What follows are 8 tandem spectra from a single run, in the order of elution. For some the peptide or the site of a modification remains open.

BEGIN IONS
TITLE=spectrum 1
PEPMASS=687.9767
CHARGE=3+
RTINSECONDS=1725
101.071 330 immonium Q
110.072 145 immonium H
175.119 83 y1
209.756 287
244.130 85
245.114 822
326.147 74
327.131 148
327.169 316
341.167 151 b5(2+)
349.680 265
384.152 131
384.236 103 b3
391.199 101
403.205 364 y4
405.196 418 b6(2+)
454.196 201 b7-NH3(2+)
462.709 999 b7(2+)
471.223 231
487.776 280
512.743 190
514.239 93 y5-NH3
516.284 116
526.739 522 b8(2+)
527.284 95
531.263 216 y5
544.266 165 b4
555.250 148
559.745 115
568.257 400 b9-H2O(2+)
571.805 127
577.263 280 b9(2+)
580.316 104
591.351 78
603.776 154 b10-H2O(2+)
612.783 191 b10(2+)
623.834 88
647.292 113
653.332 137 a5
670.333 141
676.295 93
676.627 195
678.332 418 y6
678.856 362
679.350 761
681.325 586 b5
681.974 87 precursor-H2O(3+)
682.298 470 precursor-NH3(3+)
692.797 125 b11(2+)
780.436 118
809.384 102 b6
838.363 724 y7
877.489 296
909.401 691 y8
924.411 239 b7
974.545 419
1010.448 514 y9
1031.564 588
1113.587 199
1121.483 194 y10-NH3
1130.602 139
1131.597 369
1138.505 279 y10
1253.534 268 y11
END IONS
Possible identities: {"RVQC[Carbamidomethyl]HQDQTAC[Carbamidomethyl]FQGNGR": 0.99}
Organism: Homo sapiens | Order taken from the database: R1-Q3, G14-G16

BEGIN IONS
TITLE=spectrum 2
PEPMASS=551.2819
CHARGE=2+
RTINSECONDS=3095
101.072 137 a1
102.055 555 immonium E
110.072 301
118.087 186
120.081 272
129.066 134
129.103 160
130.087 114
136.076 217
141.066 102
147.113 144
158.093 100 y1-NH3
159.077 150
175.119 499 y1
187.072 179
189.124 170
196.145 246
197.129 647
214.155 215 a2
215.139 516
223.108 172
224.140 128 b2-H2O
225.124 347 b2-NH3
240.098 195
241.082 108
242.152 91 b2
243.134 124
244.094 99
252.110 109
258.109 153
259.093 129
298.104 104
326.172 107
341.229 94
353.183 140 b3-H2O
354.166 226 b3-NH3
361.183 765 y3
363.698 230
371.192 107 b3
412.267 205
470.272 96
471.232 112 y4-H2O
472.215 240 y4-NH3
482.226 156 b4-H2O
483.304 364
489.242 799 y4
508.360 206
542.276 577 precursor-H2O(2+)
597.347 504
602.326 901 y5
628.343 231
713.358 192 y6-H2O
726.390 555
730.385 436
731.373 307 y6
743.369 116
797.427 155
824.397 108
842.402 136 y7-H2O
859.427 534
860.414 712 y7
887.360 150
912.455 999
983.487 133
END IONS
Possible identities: {"QLEQ[Deamidated]LQGER": 0.90, "Q[Deamidated]LEQLQGER": 0.05}
Organism: Homo sapiens | Order taken from the database: Q1-L2, G7-E8

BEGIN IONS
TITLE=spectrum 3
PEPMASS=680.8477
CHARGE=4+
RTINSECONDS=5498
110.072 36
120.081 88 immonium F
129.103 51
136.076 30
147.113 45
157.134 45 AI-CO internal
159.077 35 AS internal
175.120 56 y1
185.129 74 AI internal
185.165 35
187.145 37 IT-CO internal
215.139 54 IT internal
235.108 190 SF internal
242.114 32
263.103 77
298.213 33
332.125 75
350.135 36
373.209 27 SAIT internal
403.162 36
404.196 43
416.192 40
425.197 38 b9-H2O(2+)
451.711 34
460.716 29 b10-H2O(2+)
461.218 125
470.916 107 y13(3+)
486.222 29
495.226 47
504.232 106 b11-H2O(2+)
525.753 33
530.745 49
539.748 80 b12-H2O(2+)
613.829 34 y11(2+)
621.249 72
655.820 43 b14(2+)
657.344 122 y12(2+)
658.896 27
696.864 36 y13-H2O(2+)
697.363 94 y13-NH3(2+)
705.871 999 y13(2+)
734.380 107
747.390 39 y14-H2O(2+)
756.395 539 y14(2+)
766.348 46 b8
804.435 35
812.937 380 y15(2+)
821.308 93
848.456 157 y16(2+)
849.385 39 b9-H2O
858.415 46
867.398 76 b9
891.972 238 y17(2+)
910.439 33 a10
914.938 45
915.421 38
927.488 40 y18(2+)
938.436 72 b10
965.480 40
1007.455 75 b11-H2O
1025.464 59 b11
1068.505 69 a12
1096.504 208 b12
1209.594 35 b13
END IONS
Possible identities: {"SGGSRSFSTASAITPSVSRTSFTSVSR": 0.90}
Organism: Homo sapiens | Order taken from the database: S1-S8, V17-S26

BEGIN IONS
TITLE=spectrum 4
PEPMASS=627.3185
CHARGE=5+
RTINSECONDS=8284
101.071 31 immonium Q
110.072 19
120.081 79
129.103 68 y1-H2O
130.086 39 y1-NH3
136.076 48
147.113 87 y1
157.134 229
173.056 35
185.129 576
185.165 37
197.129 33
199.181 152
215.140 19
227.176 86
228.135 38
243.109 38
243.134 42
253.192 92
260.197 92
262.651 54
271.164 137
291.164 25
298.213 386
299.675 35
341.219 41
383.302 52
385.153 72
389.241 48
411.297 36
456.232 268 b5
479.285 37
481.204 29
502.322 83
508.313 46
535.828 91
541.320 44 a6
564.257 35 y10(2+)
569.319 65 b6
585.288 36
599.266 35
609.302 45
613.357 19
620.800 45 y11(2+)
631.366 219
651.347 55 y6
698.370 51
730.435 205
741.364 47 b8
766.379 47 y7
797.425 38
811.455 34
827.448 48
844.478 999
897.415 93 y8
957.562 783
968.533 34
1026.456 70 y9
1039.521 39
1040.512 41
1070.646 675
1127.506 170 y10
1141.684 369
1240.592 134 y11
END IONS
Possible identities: {"ARGGNIGDGGGAADRVINQILTEMDGMSTKK": 0.90}
Organism: Homo sapiens | Order taken from the database: A1-N5, G7-D8, G9-I20, G26-K30
Another precursor seems to contribute: IALLNVELELK [z=2] - b2 185.129, y2 260.197, b3 298.213, y3 389.241, b4 411.297, y4 502.322, y5 631.366, y6 730.435, y7 844.478, y8 957.562, y9 1070.646, y10 1141.684

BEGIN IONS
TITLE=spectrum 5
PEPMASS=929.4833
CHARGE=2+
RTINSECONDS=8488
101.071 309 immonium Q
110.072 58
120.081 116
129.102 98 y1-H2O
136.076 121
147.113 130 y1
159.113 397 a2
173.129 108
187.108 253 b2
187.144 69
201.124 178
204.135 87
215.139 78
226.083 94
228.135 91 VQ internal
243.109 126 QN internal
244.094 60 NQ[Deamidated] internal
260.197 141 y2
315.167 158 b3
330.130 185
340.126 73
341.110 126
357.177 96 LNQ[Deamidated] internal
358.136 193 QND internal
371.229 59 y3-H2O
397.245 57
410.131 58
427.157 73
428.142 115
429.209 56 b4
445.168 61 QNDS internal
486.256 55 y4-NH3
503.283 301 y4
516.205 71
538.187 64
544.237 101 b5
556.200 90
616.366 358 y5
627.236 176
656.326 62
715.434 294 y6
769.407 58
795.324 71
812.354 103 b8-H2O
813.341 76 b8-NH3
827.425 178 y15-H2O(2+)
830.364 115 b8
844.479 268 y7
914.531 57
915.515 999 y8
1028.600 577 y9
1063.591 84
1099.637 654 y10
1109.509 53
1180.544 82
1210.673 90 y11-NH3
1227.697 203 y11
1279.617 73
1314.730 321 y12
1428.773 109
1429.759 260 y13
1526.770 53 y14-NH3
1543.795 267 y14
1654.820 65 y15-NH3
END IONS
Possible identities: {"SVQNDSQAIAEVLNQ[Deamidated]LK": 0.65, "SVQNDSQAIAEVLN[Deamidated]QLK": 0.35}
Organism: Homo sapiens

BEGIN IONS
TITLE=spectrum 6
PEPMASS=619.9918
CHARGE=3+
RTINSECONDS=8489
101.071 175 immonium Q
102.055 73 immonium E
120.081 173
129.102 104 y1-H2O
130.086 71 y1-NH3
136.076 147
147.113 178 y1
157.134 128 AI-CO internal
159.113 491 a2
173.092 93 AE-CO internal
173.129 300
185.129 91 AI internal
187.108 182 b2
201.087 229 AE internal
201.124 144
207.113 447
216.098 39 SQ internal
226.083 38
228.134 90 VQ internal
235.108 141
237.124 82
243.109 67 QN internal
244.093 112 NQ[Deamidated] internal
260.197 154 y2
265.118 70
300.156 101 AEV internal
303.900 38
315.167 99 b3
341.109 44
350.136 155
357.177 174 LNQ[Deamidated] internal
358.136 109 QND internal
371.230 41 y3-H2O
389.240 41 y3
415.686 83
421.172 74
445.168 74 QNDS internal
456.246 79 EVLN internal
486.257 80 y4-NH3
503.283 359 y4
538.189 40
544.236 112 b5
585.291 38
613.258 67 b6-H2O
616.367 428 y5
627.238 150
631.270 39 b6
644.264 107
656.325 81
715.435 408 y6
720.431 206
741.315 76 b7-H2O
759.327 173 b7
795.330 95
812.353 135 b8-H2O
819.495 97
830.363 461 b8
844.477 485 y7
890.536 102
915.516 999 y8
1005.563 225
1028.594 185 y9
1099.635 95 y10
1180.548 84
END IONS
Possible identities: {"SVQNDSQAIAEVLNQ[Deamidated]LK": 0.95}
Organism: Homo sapiens | Order taken from the database: S1-V2, N4-D5

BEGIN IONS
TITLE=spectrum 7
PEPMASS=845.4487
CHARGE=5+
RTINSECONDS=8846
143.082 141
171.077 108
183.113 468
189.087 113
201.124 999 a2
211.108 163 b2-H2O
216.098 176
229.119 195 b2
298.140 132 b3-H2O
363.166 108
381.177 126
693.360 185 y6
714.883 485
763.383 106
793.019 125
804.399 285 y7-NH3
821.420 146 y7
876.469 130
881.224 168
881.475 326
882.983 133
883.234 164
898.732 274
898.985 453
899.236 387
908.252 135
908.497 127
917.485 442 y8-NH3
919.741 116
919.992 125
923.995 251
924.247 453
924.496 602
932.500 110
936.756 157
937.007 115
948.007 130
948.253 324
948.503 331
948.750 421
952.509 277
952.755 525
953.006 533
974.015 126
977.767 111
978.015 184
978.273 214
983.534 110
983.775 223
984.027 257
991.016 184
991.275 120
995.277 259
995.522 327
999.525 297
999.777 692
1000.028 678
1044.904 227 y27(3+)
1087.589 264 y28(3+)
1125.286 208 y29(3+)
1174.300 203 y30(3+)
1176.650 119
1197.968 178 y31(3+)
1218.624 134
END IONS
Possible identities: {"EVSTNTAM[Oxidation]IQTSKTEITELRRTLQGLEIELQSQLSMK": 0.90}
Organism: Homo sapiens | Order taken from the database: E1-V2, S3-T6, T11-L30, S32-K37

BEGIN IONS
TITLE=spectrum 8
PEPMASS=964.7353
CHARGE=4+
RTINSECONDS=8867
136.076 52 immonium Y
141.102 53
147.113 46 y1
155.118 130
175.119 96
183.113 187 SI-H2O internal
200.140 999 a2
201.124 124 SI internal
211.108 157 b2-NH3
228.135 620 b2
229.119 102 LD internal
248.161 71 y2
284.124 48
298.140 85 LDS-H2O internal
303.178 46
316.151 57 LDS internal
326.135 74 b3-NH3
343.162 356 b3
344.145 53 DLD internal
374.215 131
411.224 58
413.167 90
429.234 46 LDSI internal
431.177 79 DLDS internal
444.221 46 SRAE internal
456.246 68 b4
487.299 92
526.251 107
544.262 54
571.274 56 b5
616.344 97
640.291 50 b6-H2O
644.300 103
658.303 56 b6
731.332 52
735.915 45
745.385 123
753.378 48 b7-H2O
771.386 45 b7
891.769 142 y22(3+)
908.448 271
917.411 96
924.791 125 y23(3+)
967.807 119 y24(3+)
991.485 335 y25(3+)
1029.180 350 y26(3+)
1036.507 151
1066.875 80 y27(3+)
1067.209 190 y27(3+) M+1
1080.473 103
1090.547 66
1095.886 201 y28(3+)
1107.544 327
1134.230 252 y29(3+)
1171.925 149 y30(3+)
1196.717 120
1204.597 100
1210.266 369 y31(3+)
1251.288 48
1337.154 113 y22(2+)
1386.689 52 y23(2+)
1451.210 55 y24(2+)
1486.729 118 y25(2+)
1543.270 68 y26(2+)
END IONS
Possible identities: {"NLDLDSIIAEVKAQ[Deamidated]YEEIAQRSRAEAESWYQTK": 0.30, "NLDLDSIIAEVKAQYEEIAQRSRAEAESWYQ[Deamidated]TK": 0.30, "NLDLDSIIAEVKAQYEEIAQ[Deamidated]RSRAEAESWYQTK": 0.30}

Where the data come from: Material from Homo sapiens was analysed. Sample details: material: stimulated saliva; extract: LysC and trypsin digest; method: nano-LC C18 reversed phase, Q Exactive HF, top12 DDA HCD. The protease here was trypsin. The technique used to fragment the peptides was HCD.